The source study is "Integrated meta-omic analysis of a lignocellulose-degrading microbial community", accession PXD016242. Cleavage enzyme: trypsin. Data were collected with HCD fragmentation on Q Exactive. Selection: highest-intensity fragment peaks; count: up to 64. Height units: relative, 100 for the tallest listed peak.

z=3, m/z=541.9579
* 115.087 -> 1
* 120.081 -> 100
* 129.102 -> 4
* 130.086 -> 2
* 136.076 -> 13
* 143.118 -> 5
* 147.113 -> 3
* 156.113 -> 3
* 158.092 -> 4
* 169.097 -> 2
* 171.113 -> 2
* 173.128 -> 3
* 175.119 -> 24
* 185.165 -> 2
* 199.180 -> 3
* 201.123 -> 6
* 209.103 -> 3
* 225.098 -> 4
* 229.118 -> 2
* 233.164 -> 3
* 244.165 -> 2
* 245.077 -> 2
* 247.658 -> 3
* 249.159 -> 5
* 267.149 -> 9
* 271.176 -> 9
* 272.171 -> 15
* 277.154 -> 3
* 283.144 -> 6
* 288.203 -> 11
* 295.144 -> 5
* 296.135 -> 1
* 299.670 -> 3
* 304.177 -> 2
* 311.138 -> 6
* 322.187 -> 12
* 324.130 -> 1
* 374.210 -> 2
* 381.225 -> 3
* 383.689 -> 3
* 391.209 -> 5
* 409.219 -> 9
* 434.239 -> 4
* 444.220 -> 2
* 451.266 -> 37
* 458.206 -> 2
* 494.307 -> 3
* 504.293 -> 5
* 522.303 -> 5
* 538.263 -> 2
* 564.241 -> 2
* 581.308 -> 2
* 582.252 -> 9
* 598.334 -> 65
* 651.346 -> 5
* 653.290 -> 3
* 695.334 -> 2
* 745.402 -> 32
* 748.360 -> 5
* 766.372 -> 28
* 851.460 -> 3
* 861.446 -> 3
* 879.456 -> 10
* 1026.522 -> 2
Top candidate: LAHSIEDLFFYLR (confident)
PTMs: none; Molecular formula: C78H114N18O20; Monoisotopic mass: 1622.8457 Da; Error: +3.8 ppm; Cleavages seen: 10 of 12; From protein: Chemotaxis protein CheA (Cthe_0810, A3DDL6); Residues: 67-79; Neutral mass: 1622.852 Da
Peak identities: 175.119 is y1 +R, 288.203 is y2 +L, 451.266 is y3 +Y, 598.334 is y4 +F, 299.670 is y4++, 745.402 is y5 +F, 322.187 is b3 +LAH, 409.219 is b4 +S, 522.303 is b5 +I, 651.346 is b6 +E, 766.372 is b7 +D, 383.689 is b7++, 879.456 is b8 +L, 1026.522 is b9 +F, 158.092 is y1-NH3, 271.176 is y2-NH3, 434.239 is y3-NH3, 581.308 is y4-NH3, 304.177 is b3-H2O, 391.209 is b4-H2O, 504.293 is b5-H2O, 748.360 is b7-H2O, 861.446 is b8-H2O, 381.225 is a4, 494.307 is a5, 851.460 is a8, 173.128 is SI-CO internal, 201.123 is SI internal, 209.103 is AH internal, 225.098 is HS internal, 229.118 is DL internal, 245.077 is ED internal, 249.159 is YL-CO internal, 267.149 is FF-CO internal, 277.154 is YL internal, 283.144 is FY-CO internal, 295.144 is FF internal, 296.135 is AHS internal, 311.138 is FY internal, 458.206 is FFY internal, 120.081 is imm. F, 136.076 is imm. Y